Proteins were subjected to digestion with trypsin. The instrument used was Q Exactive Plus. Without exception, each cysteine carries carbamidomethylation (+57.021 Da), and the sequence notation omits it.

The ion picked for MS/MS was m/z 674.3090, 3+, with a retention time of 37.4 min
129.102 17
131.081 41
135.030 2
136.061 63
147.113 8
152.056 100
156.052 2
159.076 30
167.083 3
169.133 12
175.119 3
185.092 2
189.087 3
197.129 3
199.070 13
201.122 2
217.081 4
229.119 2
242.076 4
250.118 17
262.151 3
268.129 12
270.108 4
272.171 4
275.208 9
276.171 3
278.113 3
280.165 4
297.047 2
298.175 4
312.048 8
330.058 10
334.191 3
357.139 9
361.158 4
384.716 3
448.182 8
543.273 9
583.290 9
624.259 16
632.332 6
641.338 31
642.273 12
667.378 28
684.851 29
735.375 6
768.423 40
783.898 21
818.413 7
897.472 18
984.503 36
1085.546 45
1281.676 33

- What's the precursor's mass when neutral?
  Neutral mass: 2019.905 Da; formula: (m/z − 1.00728) × 3.

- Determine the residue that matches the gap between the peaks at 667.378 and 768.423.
  For a gap of 101.045, the match is threonine (T), with residue mass 101.048.

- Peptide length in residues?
  Its length is 19 residues.

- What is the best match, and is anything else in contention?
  {"SAES(ph)PTSPVTSETGSTFKK": "99%"}

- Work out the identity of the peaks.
  y10 at 1085.546, a2 at 131.081, y7 at 768.423, y9 at 984.503, y12 at 1281.676, y12^2 at 641.338, b2 at 159.076, y13^2 at 684.851, y6 at 667.378, y15^2 at 783.898, y8 at 897.472, y1-18 at 129.102, internal SE-18 at 199.070, b7-98 at 642.273, internal PV-28 at 169.133, y10^2 at 543.273, y2 at 275.208, b4-98 at 357.139, y1 at 147.113, y16-98^2 at 818.413, y12-18^2 at 632.332, y14^2 at 735.375, internal PVT at 298.175, internal SE at 217.081, internal PVT-18 at 280.165, b3-18 at 270.108, internal PV at 197.129, internal TS at 189.087, internal FK at 276.171, y7^2 at 384.716, y6^2 at 334.191, internal SP at 185.092, internal ES(ph) at 297.047, internal VT at 201.122

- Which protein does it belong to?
  A-kinase anchor protein 12 (AKAP12, Q02952), residues 280 to 298.